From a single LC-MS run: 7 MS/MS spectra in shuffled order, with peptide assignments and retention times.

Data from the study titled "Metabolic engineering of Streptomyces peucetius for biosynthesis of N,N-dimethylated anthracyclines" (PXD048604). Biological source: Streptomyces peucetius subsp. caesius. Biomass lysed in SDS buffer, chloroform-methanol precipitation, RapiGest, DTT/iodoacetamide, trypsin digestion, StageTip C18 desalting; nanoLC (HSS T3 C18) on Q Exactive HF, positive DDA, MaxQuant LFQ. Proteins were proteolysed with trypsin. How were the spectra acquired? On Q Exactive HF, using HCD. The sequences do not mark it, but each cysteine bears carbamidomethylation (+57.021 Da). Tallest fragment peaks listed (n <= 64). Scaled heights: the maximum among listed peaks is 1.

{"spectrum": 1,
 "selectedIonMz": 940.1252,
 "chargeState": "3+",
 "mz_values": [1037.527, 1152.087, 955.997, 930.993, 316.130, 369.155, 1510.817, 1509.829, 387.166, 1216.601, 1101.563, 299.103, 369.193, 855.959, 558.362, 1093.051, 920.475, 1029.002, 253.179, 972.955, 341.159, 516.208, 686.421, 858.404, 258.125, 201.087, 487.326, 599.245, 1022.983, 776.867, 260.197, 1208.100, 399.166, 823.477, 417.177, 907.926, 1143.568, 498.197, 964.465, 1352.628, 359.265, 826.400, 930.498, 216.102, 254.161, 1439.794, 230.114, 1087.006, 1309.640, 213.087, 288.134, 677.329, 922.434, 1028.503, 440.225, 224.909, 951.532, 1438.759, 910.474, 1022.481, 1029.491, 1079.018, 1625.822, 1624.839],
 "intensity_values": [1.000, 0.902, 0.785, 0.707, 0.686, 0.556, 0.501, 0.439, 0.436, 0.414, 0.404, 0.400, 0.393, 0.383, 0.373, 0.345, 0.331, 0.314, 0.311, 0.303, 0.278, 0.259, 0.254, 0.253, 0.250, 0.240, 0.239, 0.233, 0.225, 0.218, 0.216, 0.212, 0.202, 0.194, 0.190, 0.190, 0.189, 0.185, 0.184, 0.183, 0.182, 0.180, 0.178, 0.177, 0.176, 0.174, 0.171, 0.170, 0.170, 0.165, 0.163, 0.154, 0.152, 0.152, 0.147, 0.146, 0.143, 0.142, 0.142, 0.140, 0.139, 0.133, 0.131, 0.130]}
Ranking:
* EAWETQYAEAQQRFEQHQAQVIK, 99%
Annotated peaks: {"b2+": 201.087, "int(TQ)": 230.114, "int(AW)": 258.125, "y2+": 260.197, "int(WE-CO)": 288.134, "int(WE)": 316.130, "y3+": 359.265, "b3-H2O+": 369.155, "b3+": 387.166, "int(WET-H2O)": 399.166, "int(WET)": 417.177, "y4+": 487.326, "b4-H2O+": 498.197, "b4+": 516.208, "y5+": 558.362, "b5-H2O+": 599.245, "y6+": 686.421, "y7+": 823.477, "y14++": 855.959, "y15++": 920.475, "y8+": 951.532, "y16++": 955.997, "y17-NH3++": 1029.002, "y17++": 1037.527, "y18-NH3++": 1093.051, "y18++": 1101.563, "y19-NH3++": 1143.568, "y19++": 1152.087, "y20-NH3++": 1208.100, "y20++": 1216.601, "y21++": 1309.640}
Retention time: 45.1 min

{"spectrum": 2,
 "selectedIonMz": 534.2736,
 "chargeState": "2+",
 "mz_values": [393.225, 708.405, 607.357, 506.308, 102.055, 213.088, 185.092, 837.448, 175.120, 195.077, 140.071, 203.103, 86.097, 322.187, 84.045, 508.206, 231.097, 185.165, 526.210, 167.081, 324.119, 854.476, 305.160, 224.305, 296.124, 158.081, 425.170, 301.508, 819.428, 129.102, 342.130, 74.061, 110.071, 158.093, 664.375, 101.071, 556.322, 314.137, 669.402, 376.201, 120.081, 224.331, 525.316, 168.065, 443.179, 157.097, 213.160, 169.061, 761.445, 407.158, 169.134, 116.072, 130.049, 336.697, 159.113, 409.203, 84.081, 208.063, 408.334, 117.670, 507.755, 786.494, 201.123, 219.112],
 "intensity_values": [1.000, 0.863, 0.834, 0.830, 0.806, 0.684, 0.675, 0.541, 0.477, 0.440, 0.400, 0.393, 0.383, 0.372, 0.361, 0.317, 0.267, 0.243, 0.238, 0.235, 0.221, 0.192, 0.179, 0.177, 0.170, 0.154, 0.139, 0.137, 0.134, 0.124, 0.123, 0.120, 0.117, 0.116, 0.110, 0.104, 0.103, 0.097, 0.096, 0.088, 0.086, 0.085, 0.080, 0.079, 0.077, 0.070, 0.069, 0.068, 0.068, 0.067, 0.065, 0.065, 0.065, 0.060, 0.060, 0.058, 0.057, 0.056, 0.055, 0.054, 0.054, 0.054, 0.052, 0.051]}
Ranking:
* ETETTLAFR, 99%
Annotated peaks: {"Imm-T": 74.061, "Imm-E-H2O": 84.045, "Imm-L/I": 86.097, "a1+": 102.055, "Imm-F": 120.081, "y1-NH3+": 158.093, "y1+": 175.120, "a2+": 203.103, "b2-H2O+": 213.088, "int(AF)": 219.112, "b2+": 231.097, "y2-NH3+": 305.160, "y2+": 322.187, "b3-H2O+": 342.130, "y3-NH3+": 376.201, "y3+": 393.225, "b4-H2O+": 443.179, "y4+": 506.308, "y5+": 607.357, "y6+": 708.405, "y7+": 837.448}
Retention time: 34.6 min

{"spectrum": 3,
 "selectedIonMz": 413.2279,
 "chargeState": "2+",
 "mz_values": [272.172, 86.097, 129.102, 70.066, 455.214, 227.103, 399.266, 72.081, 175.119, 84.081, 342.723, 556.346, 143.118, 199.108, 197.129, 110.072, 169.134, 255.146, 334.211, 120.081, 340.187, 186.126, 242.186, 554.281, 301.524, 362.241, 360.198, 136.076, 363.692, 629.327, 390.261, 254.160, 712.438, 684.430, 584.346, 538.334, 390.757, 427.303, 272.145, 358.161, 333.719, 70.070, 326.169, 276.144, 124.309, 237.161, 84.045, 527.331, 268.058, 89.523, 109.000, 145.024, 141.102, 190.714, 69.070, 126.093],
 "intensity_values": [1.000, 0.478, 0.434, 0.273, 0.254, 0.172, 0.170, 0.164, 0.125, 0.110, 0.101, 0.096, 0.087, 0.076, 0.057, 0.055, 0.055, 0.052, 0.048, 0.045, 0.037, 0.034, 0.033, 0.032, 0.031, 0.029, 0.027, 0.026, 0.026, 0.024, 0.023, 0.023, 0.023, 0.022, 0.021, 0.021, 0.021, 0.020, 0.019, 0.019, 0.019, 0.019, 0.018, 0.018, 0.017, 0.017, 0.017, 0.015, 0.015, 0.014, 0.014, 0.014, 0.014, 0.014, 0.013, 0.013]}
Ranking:
* VPELDPR, 90%
Annotated peaks: {"Imm-P": 70.066, "Imm-V": 72.081, "Imm-E-H2O": 84.045, "Imm-L/I": 86.097, "a2+": 169.134, "y1+": 175.119, "b2+": 197.129, "int(PE-CO)": 199.108, "int(PE)": 227.103, "y2-H2O+": 254.160, "y2-NH3+": 255.146, "y2+": 272.172, "b3+": 326.169, "int(PEL)": 340.187, "int(ELD)": 358.161, "y6++": 363.692, "int(PELD)": 455.214, "b5+": 554.281, "y5+": 629.327}
Retention time: 28.2 min

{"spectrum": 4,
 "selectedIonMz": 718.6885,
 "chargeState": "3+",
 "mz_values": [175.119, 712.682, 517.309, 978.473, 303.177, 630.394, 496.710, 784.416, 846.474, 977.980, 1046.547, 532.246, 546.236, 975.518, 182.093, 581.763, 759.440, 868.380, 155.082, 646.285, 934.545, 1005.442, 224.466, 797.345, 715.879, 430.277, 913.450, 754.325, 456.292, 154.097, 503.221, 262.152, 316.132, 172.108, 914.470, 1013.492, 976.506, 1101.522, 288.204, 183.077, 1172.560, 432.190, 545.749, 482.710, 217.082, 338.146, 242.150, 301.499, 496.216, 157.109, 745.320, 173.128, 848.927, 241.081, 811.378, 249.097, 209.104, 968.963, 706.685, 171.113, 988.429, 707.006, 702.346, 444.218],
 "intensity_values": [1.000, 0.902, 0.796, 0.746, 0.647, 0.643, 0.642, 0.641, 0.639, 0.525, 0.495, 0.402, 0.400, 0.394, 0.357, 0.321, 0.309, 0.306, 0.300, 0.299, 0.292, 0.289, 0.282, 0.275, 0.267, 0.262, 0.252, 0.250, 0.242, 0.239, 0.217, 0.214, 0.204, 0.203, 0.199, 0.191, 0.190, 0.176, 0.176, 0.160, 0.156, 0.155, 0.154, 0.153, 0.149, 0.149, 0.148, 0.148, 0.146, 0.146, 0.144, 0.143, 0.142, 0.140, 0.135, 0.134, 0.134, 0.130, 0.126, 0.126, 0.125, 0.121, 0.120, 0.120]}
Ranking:
* QAEEEHREVAESELSAALR, 99%
Annotated peaks: {"y1-H2O+": 157.109, "int(VA)": 171.113, "a2+": 172.108, "y1+": 175.119, "b2-H2O+": 182.093, "b2-NH3+": 183.077, "int(ES)": 217.082, "y2+": 288.204, "y4+": 430.277, "b7-NH3++": 432.190, "b8-H2O++": 496.216, "b8-NH3++": 496.710, "y5+": 517.309, "b9-H2O++": 545.749, "b9-NH3++": 546.236, "b10-NH3++": 581.763, "y6+": 630.394, "b11-NH3++": 646.285, "parent-H2O+++": 712.682, "y13++": 715.879, "b13-NH3++": 754.325, "y7+": 759.440, "y14++": 784.416, "y8+": 846.474, "y15++": 848.927, "y16++": 913.450, "y17-H2O++": 968.963, "y9+": 975.518, "y17++": 977.980, "y17++ M+1": 978.473, "y18++": 1013.492, "y10+": 1046.547}
Retention time: 35.9 min

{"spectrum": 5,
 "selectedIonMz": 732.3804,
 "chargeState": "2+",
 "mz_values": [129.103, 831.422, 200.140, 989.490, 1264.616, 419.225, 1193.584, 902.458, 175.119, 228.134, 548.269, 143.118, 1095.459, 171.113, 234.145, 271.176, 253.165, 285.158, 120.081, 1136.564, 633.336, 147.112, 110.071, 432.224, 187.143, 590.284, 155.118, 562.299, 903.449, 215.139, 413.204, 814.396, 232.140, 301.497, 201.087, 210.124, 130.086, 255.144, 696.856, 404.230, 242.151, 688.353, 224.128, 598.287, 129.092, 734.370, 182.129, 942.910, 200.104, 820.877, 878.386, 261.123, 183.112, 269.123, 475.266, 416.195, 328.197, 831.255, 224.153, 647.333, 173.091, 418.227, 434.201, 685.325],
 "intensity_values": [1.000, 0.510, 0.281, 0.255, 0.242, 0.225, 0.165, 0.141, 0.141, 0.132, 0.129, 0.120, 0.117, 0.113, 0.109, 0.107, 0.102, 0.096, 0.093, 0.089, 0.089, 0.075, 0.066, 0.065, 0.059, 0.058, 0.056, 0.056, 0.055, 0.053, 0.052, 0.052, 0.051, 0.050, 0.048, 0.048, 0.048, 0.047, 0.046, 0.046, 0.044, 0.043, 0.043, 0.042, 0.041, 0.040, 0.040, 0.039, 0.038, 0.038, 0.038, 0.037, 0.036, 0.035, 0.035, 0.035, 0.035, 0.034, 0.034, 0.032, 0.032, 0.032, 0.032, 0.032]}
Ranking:
* AKAGFSAPSVEGQSK, 99%
Annotated peaks: {"Imm-F": 120.081, "y1-H2O+": 129.103, "y1-NH3+": 130.086, "y1+": 147.112, "b2-H2O+": 182.129, "b2-NH3+": 183.112, "b2+": 200.140, "y2+": 234.145, "b3-H2O+": 253.165, "b3+": 271.176, "b4+": 328.197, "int(KAGF)": 404.230, "int(PSVE)": 413.204, "y4+": 419.225, "b5+": 475.266, "y5+": 548.269, "b6+": 562.299, "int(PSVEGQ)": 598.287, "b7+": 633.336, "y6+": 647.333, "y14-NH3++": 688.353, "y14++": 696.856, "y7+": 734.370, "y8-NH3+": 814.396, "y8+": 831.422, "y9+": 902.458, "y10+": 989.490, "y11+": 1136.564, "y12+": 1193.584, "y13+": 1264.616}
Retention time: 26.0 min

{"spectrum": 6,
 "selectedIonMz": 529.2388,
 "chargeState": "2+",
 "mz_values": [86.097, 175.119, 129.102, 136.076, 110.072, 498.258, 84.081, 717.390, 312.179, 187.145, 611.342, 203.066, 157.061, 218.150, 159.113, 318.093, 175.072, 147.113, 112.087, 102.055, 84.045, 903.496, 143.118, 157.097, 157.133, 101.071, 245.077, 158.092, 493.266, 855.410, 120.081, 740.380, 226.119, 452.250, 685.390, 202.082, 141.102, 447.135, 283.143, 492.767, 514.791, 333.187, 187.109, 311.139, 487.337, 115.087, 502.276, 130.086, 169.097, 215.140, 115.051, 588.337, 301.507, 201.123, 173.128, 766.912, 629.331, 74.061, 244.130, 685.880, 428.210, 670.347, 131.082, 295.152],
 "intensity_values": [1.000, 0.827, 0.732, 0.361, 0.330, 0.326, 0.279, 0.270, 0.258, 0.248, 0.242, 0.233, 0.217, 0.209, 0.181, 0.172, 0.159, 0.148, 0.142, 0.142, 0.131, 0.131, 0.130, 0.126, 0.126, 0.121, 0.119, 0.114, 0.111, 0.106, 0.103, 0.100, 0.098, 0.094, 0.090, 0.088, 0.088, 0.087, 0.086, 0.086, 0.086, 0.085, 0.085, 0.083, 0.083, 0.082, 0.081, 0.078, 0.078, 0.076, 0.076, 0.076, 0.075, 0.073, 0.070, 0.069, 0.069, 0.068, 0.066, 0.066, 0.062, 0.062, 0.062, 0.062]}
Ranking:
* SDDELWHR, 99%
Annotated peaks: {"Imm-E-H2O": 84.045, "Imm-L/I": 86.097, "Imm-E": 102.055, "Imm-H": 110.072, "Imm-R-NH3": 112.087, "y1-NH3+": 158.092, "a2+": 175.072, "y1+": 175.119, "b2+": 203.066, "y2-NH3+": 295.152, "y2+": 312.179, "b3+": 318.093, "y6++": 428.210, "b4+": 447.135, "y3+": 498.258, "y4+": 611.342, "y5+": 740.380, "y6+": 855.410}
Retention time: 28.9 min

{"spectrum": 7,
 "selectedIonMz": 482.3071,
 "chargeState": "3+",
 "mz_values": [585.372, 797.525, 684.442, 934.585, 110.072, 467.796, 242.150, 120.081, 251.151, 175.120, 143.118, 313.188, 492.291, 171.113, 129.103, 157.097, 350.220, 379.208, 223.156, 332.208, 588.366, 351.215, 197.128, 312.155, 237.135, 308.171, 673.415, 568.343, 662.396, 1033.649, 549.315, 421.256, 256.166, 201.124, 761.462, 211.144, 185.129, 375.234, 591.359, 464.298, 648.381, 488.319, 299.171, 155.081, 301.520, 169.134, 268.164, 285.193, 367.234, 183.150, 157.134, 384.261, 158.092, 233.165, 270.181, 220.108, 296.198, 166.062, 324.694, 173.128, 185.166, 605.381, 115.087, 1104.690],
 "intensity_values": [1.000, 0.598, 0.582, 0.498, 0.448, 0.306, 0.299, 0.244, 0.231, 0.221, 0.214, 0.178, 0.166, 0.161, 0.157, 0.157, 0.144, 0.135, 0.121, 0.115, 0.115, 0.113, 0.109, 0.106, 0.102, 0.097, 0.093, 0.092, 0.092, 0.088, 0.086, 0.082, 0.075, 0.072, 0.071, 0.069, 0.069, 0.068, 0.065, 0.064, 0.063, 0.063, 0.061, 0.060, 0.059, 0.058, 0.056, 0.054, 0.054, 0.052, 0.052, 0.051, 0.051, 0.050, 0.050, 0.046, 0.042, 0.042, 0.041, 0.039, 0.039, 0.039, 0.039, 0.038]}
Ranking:
* VGIAAVHLVPLSLR, 99%
Annotated peaks: {"Imm-H": 110.072, "a2+": 129.103, "int(GI-CO)": 143.118, "b2+": 157.097, "int(IA-CO)": 157.134, "y1-NH3+": 158.092, "int(VP-CO)": 169.134, "int(GI)": 171.113, "int(LS-CO)": 173.128, "y1+": 175.120, "int(PL-CO)": 183.150, "int(IA)": 185.129, "int(VP)": 197.128, "int(LS)": 201.124, "int(PL)": 211.144, "int(HL-CO)": 223.156, "int(VH)": 237.135, "int(GIA)": 242.150, "int(HL)": 251.151, "int(IAA)": 256.166, "b3+": 270.181, "int(AVH)": 308.171, "int(GIAA)": 313.188, "b7++": 324.694, "int(VHL)": 350.220, "y3+": 375.234, "int(AAVH)": 379.208, "int(AVHL)": 421.256, "y8++": 467.796, "y4+": 488.319, "y5-NH3+": 568.343, "y5+": 585.372, "y11++": 588.366, "b7+": 648.381, "y13++": 673.415, "y6+": 684.442, "b8+": 761.462, "y7+": 797.525, "y8+": 934.585, "y9+": 1033.649, "y10+": 1104.690}
Retention time: 56.7 min